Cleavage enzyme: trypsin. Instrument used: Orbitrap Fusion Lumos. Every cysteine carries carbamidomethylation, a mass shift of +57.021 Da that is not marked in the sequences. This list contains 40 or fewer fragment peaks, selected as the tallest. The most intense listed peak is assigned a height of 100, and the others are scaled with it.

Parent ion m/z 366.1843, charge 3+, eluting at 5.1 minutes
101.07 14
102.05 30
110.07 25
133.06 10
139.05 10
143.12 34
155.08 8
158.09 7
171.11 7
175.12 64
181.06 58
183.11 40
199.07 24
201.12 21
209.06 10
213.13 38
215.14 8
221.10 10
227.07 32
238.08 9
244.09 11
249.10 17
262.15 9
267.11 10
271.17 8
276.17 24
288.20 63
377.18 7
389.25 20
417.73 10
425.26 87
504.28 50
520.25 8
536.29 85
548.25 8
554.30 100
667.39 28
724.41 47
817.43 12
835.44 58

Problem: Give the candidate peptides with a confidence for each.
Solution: EDQGLEHLR
Confidence in the match: almost certain

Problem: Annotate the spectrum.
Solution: 101.07 Imm-Q; 102.05 a1; 110.07 Imm-H; 143.12 int GL-CO; 158.09 y1-NH3; 171.11 int GL; 175.12 y1; 213.13 y3^2; 227.07 b2-H2O; 244.09 int DQ; 249.10 int EH-H2O; 267.11 int EH; 271.17 y2-NH3; 288.20 y2; 417.73 y7-H2O^2; 425.26 y3; 536.29 y4-H2O; 554.30 y4; 667.39 y5; 724.41 y6; 835.44 y7-NH3

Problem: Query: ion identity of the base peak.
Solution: For m/z 554.30, the assignment is y4: the last 4 residues (EHLR), charge 1+.

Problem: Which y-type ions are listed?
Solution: y1, y2, y3, y4, y5 and y6.

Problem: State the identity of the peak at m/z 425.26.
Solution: The peak at m/z 425.26 is assigned to y3, which represents the last 3 residues (HLR), charge 1+.

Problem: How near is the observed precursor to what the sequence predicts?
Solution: The calculated value is m/z 366.1842, and the resulting error is +0.2 ppm.